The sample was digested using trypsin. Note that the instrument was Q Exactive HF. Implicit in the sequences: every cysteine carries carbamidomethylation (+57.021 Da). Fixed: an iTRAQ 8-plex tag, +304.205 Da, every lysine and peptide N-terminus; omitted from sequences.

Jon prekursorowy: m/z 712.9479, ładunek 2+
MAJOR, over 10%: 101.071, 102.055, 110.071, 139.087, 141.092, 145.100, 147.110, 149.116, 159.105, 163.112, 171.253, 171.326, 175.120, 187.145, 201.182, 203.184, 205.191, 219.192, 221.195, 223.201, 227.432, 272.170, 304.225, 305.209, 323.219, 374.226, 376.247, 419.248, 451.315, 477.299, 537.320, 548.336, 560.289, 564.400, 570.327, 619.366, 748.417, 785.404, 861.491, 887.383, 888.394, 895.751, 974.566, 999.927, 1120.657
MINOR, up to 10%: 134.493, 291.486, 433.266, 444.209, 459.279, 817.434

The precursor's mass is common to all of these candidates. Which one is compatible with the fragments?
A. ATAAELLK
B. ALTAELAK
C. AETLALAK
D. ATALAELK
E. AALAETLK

A, that is, ATAAELLK. Looking at matched b and y ions, we get 9 for A, 3 for B, 3 for C, 7 for D and 6 for E.

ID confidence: 0.99
Peaks accounted for: immonium E at 102.055, whole tag at 305.209, b1+ at 376.247, y1+ at 451.315, b2-H2O+ at 459.279, b2+ at 477.299, b3+ at 548.336, y2+ at 564.400, b4+ at 619.366, b5+ at 748.417, b6+ at 861.491, b7+ at 974.566